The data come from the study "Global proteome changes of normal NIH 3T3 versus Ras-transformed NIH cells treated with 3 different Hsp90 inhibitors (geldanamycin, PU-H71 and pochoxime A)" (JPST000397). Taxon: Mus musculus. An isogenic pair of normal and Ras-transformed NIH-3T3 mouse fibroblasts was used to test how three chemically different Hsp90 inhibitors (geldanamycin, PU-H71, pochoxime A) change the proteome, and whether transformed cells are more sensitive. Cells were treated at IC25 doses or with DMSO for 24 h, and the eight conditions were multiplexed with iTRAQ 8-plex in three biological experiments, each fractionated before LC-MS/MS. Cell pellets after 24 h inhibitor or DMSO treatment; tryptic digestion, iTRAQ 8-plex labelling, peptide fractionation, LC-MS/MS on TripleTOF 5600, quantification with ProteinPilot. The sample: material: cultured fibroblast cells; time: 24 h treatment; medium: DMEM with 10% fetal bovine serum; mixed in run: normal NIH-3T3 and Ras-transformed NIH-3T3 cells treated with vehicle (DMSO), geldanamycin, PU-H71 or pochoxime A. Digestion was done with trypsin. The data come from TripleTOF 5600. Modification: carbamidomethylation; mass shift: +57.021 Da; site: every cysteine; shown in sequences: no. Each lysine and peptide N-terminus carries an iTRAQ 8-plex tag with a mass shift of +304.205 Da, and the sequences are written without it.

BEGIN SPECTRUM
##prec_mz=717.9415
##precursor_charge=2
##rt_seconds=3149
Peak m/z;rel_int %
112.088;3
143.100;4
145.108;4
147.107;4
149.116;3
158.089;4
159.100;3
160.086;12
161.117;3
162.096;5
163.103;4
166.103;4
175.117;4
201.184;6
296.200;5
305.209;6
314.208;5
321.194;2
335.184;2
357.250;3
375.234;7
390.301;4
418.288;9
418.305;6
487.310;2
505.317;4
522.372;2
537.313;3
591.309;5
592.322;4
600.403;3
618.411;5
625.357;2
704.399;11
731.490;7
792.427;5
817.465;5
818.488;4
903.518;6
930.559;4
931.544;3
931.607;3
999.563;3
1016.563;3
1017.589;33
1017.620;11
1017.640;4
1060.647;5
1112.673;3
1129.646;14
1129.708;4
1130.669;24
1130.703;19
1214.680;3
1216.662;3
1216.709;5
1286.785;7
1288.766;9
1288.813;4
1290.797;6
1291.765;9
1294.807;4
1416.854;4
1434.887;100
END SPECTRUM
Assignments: y1 +R 175.117, y3 +IS 375.234, y5 +SE 591.309, y6 +L 704.399, y7 +L 817.465, y8 +L 930.559, y9 +S 1017.589, b1 +L 418.305, b3 +SL 618.411, b4 +L 731.490, b6 +LS 931.607, b7 +E 1060.647, y1-NH3 158.089, b2-H2O 487.310, b3-H2O 600.403, a1 390.301, internal-SLL 314.208, intact tag 305.209
Peptide: LSLLLSEISR
Assignment confidence: 99%
Mods: only the fixed ones | Theoretical neutral mass: 1433.8760 Da | Explained intensity: 26% | Bond coverage: 8 of 9 | Source protein: Pachytene checkpoint protein 2 homolog (Trip13, Q3UA06) | Protein positions: 369-378 | Species: Mus musculus | Stretches of unproven order: I8-S9